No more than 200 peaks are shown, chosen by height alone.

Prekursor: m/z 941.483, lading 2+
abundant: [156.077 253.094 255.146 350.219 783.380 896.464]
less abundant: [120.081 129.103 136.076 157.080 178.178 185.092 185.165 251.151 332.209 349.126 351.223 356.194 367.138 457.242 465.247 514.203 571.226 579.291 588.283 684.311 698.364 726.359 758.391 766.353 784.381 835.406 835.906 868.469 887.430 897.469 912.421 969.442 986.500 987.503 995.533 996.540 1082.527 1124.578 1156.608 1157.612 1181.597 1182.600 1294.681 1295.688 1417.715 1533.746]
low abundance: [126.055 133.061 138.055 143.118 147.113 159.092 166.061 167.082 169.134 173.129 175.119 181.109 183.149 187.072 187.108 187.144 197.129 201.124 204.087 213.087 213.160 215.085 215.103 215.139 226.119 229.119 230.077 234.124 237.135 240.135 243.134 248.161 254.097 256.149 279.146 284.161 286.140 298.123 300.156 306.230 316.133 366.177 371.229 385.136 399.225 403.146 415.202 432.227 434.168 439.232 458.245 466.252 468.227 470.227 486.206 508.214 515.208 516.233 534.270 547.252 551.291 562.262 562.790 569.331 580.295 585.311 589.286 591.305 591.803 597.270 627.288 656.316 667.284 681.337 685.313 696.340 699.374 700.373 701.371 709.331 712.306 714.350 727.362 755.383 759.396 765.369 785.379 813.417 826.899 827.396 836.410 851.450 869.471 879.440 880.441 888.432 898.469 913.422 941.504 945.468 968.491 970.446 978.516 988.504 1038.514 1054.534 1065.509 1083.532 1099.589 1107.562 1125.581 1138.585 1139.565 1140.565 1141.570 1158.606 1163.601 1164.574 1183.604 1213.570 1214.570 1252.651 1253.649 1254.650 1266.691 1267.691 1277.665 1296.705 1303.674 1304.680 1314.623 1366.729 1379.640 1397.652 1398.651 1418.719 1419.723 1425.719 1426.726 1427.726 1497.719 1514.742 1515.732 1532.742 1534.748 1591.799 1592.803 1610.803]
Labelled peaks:
y1 +H 156.077
y2 +V 255.146
y3 +T 356.194
y4 +T 457.242
y5 +M 588.283
y6 +L 701.371
y7 +G 758.391
y8 +E 887.430
y9 +V 986.500
y10 +I 1099.589
y11 +G 1156.608
y12 +F 1303.674
y13 +N 1417.715
y14 +D 1532.742
y15++ +H 835.406
b2 +VI 213.160
b3 +H 350.219
b4 +D 465.247
b5 +N 579.291
b6 +F 726.359
b7 +G 783.380
b8 +I 896.464
b9 +V 995.533
b10 +E 1124.578
b10++ 562.790
b11 +G 1181.597
b11++ 591.305
b12 +L 1294.681
b13 +M 1425.719
y2-H2O 237.135
y4-H2O 439.232
y9-H2O 968.491
y11-H2O 1138.585
y14-H2O 1514.742
y15-NH3++ 826.899
b3-H2O 332.209
b5-NH3 562.262
b6-NH3 709.331
b7-H2O 765.369
b7-NH3 766.353
b8-NH3 879.440
b11-NH3 1164.574
b12-NH3 1277.665
b14-NH3++ 755.383
b15-NH3 1610.803
a2 185.165
a5 551.291
a6 698.364
a8 868.469
a12 1266.691
internal-TV-CO 173.129
internal-EG 187.072
internal-TV 201.124
internal-VE 229.119
internal-DN 230.077
internal-IH 251.151
internal-HD 253.094
internal-VEG 286.140
internal-EGL 300.156
internal-IHD 366.177
internal-HDN 367.138
internal-GIVE 399.225
internal-NFGI 432.227
internal-DNFG 434.168
internal-HDNF 514.203
immonium F 120.081
y1 isotope 157.080
internal-HD isotope 254.097
y2 isotope 256.149
b3 isotope 351.223
y4 isotope 458.245
b4 isotope 466.252
internal-HDNF isotope 515.208
b5 isotope 580.295
y5 isotope 589.286
b11++ isotope 591.803
b6 isotope 727.362
y7 isotope 759.396
b7 isotope 784.381
b7 2nd isotope 785.379
y15-NH3++ isotope 827.396
y15++ isotope 835.906
y15++ 2nd isotope 836.410
a8 isotope 869.471
b8-NH3 isotope 880.441
y8 isotope 888.432
b8 isotope 897.469
b8 2nd isotope 898.469
y9 isotope 987.503
y9 2nd isotope 988.504
b9 isotope 996.540
b10 isotope 1125.581
y11 isotope 1157.612
y11 2nd isotope 1158.606
b11 isotope 1182.600
b11 2nd isotope 1183.604
a12 isotope 1267.691
b12 isotope 1295.688
y12 isotope 1304.680
y13 isotope 1418.719
y13 2nd isotope 1419.723
b13 isotope 1426.726
b13 2nd isotope 1427.726
y14 isotope 1533.746
y14 2nd isotope 1534.748
Candidate: VIHDNFGIVEGLMTTVH
P(correct): 0.99
Competing matches: none close
Modified residues: none; Monoisotopic mass: 1880.9455 Da; Share of listed intensity explained: 72%; Bond coverage: 15 of 16

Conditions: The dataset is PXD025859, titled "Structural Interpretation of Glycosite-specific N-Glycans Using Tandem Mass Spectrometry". Recorded for this sample: organism: Mus musculus; material: brain; treatment: untreated; extract: MAX glycopeptide enrichment. The digesting enzyme was trypsin. Instrument used: Orbitrap Fusion Lumos. Fragmentation used: HCD.